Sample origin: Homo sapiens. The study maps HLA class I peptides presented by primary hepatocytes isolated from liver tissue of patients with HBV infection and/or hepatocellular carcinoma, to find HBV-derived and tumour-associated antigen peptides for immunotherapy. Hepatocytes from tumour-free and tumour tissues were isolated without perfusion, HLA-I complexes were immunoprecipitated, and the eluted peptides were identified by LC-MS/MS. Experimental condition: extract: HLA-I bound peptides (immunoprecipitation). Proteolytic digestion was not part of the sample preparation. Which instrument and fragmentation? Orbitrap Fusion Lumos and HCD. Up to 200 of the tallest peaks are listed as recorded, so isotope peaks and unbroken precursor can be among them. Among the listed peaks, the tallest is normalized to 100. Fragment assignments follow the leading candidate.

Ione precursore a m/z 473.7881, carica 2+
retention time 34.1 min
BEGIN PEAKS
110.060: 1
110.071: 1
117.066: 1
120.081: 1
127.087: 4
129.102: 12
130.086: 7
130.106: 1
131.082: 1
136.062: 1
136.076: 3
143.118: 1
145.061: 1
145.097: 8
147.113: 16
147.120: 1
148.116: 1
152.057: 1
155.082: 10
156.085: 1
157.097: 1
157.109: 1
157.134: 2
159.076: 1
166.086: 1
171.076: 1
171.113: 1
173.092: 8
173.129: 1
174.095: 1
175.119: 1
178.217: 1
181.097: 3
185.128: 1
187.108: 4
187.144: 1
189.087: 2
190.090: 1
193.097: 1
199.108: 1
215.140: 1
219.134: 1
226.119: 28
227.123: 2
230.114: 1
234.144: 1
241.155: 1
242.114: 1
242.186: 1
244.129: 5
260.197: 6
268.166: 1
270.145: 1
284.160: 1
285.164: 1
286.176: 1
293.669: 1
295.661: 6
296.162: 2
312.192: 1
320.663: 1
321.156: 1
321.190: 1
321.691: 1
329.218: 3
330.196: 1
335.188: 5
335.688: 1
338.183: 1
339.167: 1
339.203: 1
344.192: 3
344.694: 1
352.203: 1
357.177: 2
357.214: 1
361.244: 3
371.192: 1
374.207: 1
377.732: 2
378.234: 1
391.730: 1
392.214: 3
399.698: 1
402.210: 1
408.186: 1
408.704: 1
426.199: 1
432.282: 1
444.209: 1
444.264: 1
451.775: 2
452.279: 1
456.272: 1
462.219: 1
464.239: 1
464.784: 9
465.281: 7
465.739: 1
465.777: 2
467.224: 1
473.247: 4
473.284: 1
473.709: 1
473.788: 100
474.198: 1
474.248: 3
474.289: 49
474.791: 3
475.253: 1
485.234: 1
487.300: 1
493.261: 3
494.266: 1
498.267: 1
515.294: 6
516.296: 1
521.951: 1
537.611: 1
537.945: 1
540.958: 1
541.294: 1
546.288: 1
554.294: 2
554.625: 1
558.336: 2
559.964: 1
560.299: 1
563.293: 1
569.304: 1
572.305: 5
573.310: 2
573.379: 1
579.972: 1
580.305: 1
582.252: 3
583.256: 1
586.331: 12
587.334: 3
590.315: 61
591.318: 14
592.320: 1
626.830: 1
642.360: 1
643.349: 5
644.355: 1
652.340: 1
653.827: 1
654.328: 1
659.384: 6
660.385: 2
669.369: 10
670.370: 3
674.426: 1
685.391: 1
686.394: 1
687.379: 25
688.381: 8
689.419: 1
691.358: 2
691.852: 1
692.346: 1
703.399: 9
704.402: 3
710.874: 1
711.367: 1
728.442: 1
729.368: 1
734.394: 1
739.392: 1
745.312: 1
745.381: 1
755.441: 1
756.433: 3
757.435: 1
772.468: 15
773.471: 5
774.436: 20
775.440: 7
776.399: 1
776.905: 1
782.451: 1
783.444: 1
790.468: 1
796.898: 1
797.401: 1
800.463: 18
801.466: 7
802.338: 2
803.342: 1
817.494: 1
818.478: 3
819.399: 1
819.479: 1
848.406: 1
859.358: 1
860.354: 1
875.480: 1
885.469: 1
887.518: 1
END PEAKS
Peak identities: 147.113 y1+ +K, 260.197 y2+ +L, 361.244 y3+ +T, 432.282 y4+ +A, 689.419 y7+ +SGL, 790.468 y8+ +T, 402.210 b4+, 515.294 b5+ +L, 586.331 b6+ +A, 293.669 b6++, 687.379 b7+ +T, 344.192 b7++, 800.463 b8+ +L, 129.102 y1-H2O+, 130.086 y1-NH3+, 242.186 y2-H2O+, 193.097 b4-NH3++, 498.267 b5-NH3+, 569.304 b6-NH3+, 669.369 b7-H2O+, 335.188 b7-H2O++, 782.451 b8-H2O+, 783.444 b8-NH3+, 391.730 b8-H2O++, 487.300 a5+, 558.336 a6+, 659.384 a7+, 772.468 a8+, 464.784 precursor-H2O++, 473.788 precursor++, 268.166 int(LAT-H2O), 286.176 int(LAT), 130.106 y1-H2O+ 13C, 148.116 y1+ 13C, 335.688 b7-H2O++ 13C, 344.694 b7++ 13C, 465.281 precursor-H2O++ 13C, 474.289 precursor++ 13C, 474.791 precursor++ 13C2, 516.296 b5+ 13C, 587.334 b6+ 13C, 660.385 a7+ 13C, 670.370 b7-H2O+ 13C, 688.381 b7+ 13C, 773.471 a8+ 13C, 801.466 b8+ 13C
Best candidate: RTSGLATLK
Estimated confidence: very strong, 99%
Precursor error: +1.0 ppm
Cleavages seen: 7 of 8
Source protein: BTB/POZ domain-containing protein 7 (BTBD7, Q9P203)
Stretches of unproven order: S3-G4
Likely interfering peptide: ATALPTGTSK, 2+, precursor 473.76. Ions: 173.092 b2+, 234.144 y2+, 244.129 b3+, 357.214 b4+, 392.214 y4+, 493.261 y5+, 590.315 y6+, 703.399 y7+, 774.436 y8+, 875.480 y9+